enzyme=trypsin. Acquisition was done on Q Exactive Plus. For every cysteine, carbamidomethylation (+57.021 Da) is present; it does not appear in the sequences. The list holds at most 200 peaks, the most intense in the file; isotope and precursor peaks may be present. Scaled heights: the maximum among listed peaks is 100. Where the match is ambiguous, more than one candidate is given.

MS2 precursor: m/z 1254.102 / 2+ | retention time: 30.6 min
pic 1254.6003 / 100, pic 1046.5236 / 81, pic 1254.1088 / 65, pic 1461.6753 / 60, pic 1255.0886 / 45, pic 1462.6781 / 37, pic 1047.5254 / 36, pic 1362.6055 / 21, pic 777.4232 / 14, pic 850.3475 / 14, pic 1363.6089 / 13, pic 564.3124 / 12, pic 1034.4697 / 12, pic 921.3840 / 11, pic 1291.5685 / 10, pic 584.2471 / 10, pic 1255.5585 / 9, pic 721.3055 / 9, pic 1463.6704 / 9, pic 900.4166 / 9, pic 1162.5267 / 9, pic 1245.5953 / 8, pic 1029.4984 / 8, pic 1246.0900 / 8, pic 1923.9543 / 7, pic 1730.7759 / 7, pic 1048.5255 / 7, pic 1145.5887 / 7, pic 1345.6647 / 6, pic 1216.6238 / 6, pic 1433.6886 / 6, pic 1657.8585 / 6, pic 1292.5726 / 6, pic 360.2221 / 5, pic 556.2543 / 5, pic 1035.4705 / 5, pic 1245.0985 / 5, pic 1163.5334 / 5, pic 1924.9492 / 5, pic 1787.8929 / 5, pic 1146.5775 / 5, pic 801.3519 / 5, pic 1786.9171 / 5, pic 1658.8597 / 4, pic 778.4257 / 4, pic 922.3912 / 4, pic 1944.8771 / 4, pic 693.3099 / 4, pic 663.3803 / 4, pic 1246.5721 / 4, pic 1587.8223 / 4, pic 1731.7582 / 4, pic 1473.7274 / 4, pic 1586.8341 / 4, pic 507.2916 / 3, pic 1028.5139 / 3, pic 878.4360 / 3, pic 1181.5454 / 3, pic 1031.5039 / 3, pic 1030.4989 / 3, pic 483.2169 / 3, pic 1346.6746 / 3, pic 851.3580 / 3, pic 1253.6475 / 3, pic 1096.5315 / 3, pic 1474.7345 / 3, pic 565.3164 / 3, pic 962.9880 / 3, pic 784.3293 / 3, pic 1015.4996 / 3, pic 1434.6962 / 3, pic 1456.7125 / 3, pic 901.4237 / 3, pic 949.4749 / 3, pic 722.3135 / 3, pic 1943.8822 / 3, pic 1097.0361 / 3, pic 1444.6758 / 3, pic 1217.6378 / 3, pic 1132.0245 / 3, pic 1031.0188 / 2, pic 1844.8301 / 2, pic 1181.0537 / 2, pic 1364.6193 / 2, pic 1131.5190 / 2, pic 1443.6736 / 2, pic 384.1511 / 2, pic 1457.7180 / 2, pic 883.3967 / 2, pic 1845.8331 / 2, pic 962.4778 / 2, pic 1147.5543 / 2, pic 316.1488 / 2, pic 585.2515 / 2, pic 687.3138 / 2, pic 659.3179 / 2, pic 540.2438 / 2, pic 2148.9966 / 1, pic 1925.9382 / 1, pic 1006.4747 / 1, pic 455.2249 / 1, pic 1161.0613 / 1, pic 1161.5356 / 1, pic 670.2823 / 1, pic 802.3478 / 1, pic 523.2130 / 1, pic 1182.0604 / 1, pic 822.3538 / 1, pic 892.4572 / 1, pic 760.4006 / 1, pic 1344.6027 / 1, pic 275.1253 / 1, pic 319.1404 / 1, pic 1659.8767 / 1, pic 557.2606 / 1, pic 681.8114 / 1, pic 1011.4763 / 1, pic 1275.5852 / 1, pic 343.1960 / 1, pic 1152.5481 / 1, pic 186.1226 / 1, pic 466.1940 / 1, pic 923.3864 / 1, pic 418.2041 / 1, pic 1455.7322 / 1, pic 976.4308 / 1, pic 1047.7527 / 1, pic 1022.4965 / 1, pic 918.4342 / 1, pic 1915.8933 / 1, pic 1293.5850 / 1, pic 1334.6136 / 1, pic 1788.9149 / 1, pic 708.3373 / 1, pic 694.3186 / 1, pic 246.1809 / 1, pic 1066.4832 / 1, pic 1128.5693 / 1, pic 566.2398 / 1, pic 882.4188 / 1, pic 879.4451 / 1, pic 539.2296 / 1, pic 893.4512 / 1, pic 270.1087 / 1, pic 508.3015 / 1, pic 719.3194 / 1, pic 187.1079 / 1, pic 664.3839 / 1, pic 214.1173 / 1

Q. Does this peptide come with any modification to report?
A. None to report.

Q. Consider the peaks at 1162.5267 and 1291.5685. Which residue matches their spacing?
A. With a residue mass of 129.0426, glutamate (E) matches the gap of 129.0418.

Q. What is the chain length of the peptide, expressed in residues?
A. The peptide is 23 residues long.

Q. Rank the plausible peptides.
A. SVEMHHEALQEAVPGDNVGFNVK - 0.99

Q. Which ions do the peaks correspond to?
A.
y10 1046.5236
b13 1461.6753
b13 iso1 1462.6781
y10 iso1 1047.5254
b12 1362.6055
y7 777.4232
b7 850.3475
b12 iso1 1363.6089
y5 564.3124
b9 1034.4697
b8 921.3840
b11 1291.5685
b5 584.2471
b6 721.3055
b13 iso2 1463.6704
b10 1162.5267
precursor-H2O++ iso1 1245.5953
y10-NH3 1029.4984
precursor-H2O++ iso2 1246.0900
y18 1923.9543
b16 1730.7759
y10 iso2 1048.5255
y11 1145.5887
y13 1345.6647
y12 1216.6238
a13 1433.6886
y16 1657.8585
b11 iso1 1292.5726
y3 360.2221
a5 556.2543
b9 iso1 1035.4705
precursor-H2O++ 1245.0985
b10 iso1 1163.5334
y18 iso1 1924.9492
y16 iso1 1658.8597
y7 iso1 778.4257
b8 iso1 922.3912
b18 iso1 1944.8771
a6 693.3099
y6 663.3803
y14 1473.7274
y4 507.2916
y10-H2O 1028.5139
b22++ iso1 1181.5454
y10-NH3 iso2 1031.5039
y10-NH3 iso1 1030.4989
internal PGDNV 483.2169
y13 iso1 1346.6746
b7 iso1 851.3580
y20++ 1096.5315
y14 iso1 1474.7345
y5 iso1 565.3164
y18++ iso1 962.9880
a13 iso1 1434.6962
y14-NH3 1456.7125
y9 949.4749
b6 iso1 722.3135
b18 1943.8822
y20++ iso1 1097.0361
b13-H2O iso1 1444.6758
y12 iso1 1217.6378
b21++ iso1 1132.0245
y19++ 1031.0188
b17 1844.8301
b22++ 1181.0537
b12 iso2 1364.6193
b21++ 1131.5190
b13-H2O 1443.6736
internal PGDN 384.1511
y14-NH3 iso1 1457.7180
b17 iso1 1845.8331
y18++ 962.4778
b3 316.1488
b5 iso1 585.2515
internal PGDNVG 540.2438
y18 iso2 1925.9382
a9 1006.4747
y21++ 1161.0613
a7 822.3538
y8 892.4572
y7-NH3 760.4006
b12-H2O 1344.6027
internal HH 275.1253
internal GFN 319.1404
y16 iso2 1659.8767
a5 iso1 557.2606
b12++ 681.8114
y3-NH3 343.1960
y21-NH3++ 1152.5481
internal NV-CO 186.1226
b8 iso2 923.3864
internal NVGF 418.2041
y14-H2O 1455.7322
y19-NH3++ 1022.4965
a18 1915.8933
b11 iso2 1293.5850
a12 1334.6136
a6 iso1 694.3186
y2 246.1809
y11-NH3 1128.5693
b5-H2O 566.2398
internal PGD 270.1087
b2 187.1079
y6 iso1 664.3839
internal NV 214.1173

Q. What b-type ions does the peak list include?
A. b2, b3, b5, b6, b7, b8, b9, b10, b11, b12, b13, b16, b17, b18, b21 and b22.

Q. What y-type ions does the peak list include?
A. y2, y3, y4, y5, y6, y7, y8, y9, y10, y11, y12, y13, y14, y16, y18, y19, y20 and y21.

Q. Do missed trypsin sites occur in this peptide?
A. Zero.